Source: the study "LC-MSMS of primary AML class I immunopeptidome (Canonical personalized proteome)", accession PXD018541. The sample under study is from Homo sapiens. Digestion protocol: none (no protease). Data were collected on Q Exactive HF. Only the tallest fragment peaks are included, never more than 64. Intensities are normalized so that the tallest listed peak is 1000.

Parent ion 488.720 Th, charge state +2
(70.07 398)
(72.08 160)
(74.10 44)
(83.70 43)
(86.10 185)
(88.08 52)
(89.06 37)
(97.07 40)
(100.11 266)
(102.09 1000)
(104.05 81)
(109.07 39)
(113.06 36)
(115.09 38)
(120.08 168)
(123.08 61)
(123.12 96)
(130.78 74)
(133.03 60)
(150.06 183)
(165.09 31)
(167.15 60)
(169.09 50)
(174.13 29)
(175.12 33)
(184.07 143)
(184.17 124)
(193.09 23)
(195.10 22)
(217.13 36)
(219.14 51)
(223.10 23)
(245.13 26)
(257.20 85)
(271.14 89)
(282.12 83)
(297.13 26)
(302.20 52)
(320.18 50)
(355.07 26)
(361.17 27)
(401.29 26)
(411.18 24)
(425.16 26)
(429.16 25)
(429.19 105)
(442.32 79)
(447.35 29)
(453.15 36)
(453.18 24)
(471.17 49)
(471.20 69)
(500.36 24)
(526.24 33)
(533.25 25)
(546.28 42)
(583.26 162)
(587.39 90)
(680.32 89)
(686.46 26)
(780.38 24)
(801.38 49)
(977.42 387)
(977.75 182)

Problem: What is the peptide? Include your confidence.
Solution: GSHFPGPFM 99%

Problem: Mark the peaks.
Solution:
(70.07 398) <imm(P)>
(72.08 160) <?>
(74.10 44) <?>
(83.70 43) <?>
(86.10 185) <?>
(88.08 52) <?>
(89.06 37) <?>
(97.07 40) <?>
(100.11 266) <?>
(102.09 1000) <?>
(104.05 81) <imm(M)>
(109.07 39) <?>
(113.06 36) <?>
(115.09 38) <?>
(120.08 168) <imm(F)>
(123.08 61) <?>
(123.12 96) <?>
(130.78 74) <?>
(133.03 60) <?>
(150.06 183) <y1>
(165.09 31) <?>
(167.15 60) <?>
(169.09 50) <?>
(174.13 29) <?>
(175.12 33) <?>
(184.07 143) <?>
(184.17 124) <?>
(193.09 23) <?>
(195.10 22) <?>
(217.13 36) <?>
(219.14 51) <?>
(223.10 23) <?>
(245.13 26) <?>
(257.20 85) <?>
(271.14 89) <?>
(282.12 83) <b3>
(297.13 26) <y2>
(302.20 52) <?>
(320.18 50) <?>
(355.07 26) <?>
(361.17 27) <?>
(401.29 26) <?>
(411.18 24) <b4-H2O>
(425.16 26) <?>
(429.16 25) <?>
(429.19 105) <b4>
(442.32 79) <?>
(447.35 29) <?>
(453.15 36) <?>
(453.18 24) <?>
(471.17 49) <?>
(471.20 69) <?>
(500.36 24) <?>
(526.24 33) <b5>
(533.25 25) <?>
(546.28 42) <?>
(583.26 162) <b6>
(587.39 90) <?>
(680.32 89) <b7>
(686.46 26) <?>
(780.38 24) <?>
(801.38 49) <?>
(977.42 387) <?>
(977.75 182) <?>